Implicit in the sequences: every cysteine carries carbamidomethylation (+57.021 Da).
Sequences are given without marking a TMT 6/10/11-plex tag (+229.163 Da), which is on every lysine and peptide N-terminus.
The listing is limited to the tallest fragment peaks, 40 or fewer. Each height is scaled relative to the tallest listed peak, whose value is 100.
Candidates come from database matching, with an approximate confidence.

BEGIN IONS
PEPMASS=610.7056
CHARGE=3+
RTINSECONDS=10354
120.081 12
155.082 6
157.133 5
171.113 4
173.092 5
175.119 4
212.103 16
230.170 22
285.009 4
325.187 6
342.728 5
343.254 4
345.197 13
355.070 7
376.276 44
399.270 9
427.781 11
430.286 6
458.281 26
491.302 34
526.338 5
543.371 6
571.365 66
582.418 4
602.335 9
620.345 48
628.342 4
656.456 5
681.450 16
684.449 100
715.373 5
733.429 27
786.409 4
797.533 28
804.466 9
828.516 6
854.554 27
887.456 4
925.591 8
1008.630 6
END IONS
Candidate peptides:
1. DLILLGATAIEDK (confidence 0.99)
Elemental formula: C77[13C]8H146N16[15N]2O25
Calculated mass: 1829.0916 Da
Precursor mass error: +1.9 ppm
Share of listed intensity explained: 79%
Backbone bonds with an ion: 12 of 12
From protein: Phospholipid-transporting ATPase IC (ATP8B1, O43520)
Species: Homo sapiens
Stretches of unproven order: none
Peak annotations: 155.08: int AT-H2O, 171.11: int LG, 173.09: int AT, 230.17: intact tag, 345.20: b1, 376.28: y1, 430.29: a2, 458.28: b2, 491.30: y2, 543.37: a3, 571.37: b3, 602.34: y3-H2O, 620.35: y3, 656.46: a4, 684.45: b4, 733.43: y4, 797.53: b5, 804.47: y5, 854.55: b6, 925.59: b7, 1008.63: b8-H2O

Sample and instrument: Organism: Homo sapiens. Recorded for this sample: material: lung tissue; clinical group: never-smoker lung adenocarcinoma without EGFR or ALK alteration; extract: tryptic peptides, high-pH reversed-phase fraction, global proteome; fraction: 4. Digestion protease: trypsin. Recorded with HCD fragmentation (instrument: Q Exactive).